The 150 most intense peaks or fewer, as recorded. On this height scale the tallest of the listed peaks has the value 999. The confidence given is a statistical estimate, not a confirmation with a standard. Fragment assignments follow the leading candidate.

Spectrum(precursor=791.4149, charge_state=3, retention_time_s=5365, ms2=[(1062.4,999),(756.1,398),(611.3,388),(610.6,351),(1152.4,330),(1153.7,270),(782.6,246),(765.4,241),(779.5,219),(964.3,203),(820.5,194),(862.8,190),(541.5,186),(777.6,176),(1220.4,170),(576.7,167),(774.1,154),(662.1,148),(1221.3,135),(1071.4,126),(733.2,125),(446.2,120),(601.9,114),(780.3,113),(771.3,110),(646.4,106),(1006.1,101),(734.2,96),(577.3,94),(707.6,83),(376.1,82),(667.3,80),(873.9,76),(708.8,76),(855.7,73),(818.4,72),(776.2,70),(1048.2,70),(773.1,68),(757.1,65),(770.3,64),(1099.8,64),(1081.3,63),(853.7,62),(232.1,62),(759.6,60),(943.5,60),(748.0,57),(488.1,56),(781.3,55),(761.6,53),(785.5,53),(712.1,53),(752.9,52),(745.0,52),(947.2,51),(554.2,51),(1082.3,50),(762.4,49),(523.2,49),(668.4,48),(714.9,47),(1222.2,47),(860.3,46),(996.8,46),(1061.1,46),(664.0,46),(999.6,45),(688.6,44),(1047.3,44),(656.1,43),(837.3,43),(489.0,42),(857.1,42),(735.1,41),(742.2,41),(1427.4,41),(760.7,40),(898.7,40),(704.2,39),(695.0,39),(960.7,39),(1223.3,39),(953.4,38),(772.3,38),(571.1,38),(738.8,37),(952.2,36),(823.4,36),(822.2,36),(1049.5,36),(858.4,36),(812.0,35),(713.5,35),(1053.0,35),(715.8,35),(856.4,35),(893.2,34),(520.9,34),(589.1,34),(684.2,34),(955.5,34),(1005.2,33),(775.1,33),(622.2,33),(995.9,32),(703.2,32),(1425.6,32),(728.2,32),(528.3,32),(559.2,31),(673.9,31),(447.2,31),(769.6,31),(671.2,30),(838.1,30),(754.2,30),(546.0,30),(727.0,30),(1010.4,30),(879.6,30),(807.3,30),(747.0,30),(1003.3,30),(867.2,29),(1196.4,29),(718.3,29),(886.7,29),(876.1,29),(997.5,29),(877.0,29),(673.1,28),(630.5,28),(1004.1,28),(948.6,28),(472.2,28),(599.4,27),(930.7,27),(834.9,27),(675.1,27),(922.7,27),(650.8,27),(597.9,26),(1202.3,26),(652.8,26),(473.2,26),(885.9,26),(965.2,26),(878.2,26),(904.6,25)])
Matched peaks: y(4)+ = 446.2, y(6)+ = 662.1, y(7)+ = 733.2, y(11)+ = 1220.4, y(11)++ = 610.6, y(12)++ = 646.4, b(4)+ = 554.2, b(5)+ = 667.3, b(7)+ = 837.3, b(10)+ = 1152.4, b(10)++ = 576.7, b(13)++ = 756.1, b(14)++ = 820.5, b(17)++ = 964.3, b(19)++ = 1071.4, b(19)-H2O++ or b(19)-NH3++ = 1062.4, y(4)+ iso1 = 447.2, y(11)+ iso1 = 1221.3
Putative peptide: [TMT6plex]-PGGLLLGDEAPNFEAN[Deamidated]TTIGR, high
Modifications: a TMT 6/10/11-plex tag on the N-terminus and deamidation on N16
Theoretical neutral mass: 2371.2222 Da
Precursor error: +0.3 ppm
Cleavages seen: 10 of 20
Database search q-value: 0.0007
Species: Mus musculus
Observed mass: 2371.223 Da
Order not shown by the fragments: P1-L4, L6-G7, D8-E9, P11-F13, N16-T17, T18-I19, G20-R21

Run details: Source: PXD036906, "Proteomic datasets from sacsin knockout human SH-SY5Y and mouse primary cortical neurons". Source species: Mus musculus. Proteolysis: trypsin. Precursors were fragmented using CID. MS2 resolution: low (0.5 m/z tolerance).